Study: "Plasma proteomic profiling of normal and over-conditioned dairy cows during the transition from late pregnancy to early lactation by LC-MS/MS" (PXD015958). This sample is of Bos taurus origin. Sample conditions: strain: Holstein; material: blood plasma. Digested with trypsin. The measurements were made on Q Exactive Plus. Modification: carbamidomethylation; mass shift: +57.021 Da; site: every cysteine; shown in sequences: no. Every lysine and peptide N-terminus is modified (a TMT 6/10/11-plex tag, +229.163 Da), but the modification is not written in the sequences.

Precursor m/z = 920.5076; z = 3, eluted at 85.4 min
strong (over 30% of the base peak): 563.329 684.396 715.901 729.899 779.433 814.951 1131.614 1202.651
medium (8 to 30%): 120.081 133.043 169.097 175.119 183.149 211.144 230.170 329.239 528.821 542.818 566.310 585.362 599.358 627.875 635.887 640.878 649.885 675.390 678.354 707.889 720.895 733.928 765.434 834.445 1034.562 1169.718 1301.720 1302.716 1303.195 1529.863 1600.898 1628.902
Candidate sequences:
* VLRPGSSASLTCVAPLSGVDFQLR: 99%
Modified residues: only the fixed ones; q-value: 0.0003; Species: Bos taurus
Fragment annotation: immonium F at 120.081, immonium C(cam) at 133.043, AP internal at 169.097, y(1) at 175.119, PL-CO internal at 183.149, PL internal at 211.144, intact tag at 230.170, b(1) at 329.239, b(9)²⁺ at 542.818, y(4) at 563.329, y(10)²⁺ at 566.310, b(10)²⁺ at 599.358, b(11)-H2O²⁺ at 640.878, b(11)²⁺ at 649.885, y(5) at 678.354, b(12)-H2O²⁺ at 720.895, b(12)²⁺ at 729.899, b(13)²⁺ at 779.433, b(14)²⁺ at 814.951, y(7) at 834.445, y(9) at 1034.562, y(10) at 1131.614, y(11) at 1202.651, y(12) at 1301.720, y(12) M+1 at 1302.716, a(14) at 1600.898, b(14) at 1628.902